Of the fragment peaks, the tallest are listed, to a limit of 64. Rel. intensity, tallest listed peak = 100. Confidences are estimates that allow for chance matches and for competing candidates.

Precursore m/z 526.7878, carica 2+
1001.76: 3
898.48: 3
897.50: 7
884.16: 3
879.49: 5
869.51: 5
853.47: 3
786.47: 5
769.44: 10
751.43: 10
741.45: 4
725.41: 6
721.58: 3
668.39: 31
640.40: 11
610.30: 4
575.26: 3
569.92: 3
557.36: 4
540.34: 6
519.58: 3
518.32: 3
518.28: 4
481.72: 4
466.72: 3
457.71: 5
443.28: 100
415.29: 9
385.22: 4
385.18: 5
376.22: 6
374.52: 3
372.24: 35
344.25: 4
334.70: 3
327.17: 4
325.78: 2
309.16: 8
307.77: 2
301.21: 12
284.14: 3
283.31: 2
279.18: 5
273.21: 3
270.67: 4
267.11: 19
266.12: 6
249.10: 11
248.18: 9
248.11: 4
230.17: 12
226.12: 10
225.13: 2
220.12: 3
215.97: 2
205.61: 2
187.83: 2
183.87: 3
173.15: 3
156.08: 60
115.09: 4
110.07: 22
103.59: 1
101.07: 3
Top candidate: (+229.16)-AAAPQTQH
Assignment confidence: secure
Explained intensity: 76%
Cleavages seen: 7 of 7
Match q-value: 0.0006
Protein's organism: Canis lupus
Cleavage: one end was not made by the enzyme
Order not fixed by the main ion series: none
Fragment assignments: 156.08 [y1+], 284.14 [y2+], 385.18 [y3+], 610.30 [y5+], 301.21 [b1+], 372.24 [b2+], 443.28 [b3+], 540.34 [b4+], 668.39 [b5+], 769.44 [b6+], 897.50 [b7+], 266.12 [y2-H2O+], 267.11 [y2-NH3+], 751.43 [b6-H2O+], 879.49 [b7-H2O+], 273.21 [a1+], 344.25 [a2+], 415.29 [a3+], 640.40 [a5+], 741.45 [a6+], 869.51 [a7+], 518.28 [prec-NH3++], 226.12 [internal-PQ], 309.16 [internal-PQT-H2O], 327.17 [internal-PQT], 101.07 [imm Q], 110.07 [imm H], 230.17 [cleaved tag]

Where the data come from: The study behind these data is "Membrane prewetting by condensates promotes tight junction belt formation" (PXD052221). The sample was prepared from Canis lupus familiaris. Sample details: strain: MDCK-II. Digestion: trypsin. The peptides were measured on Orbitrap Fusion Lumos.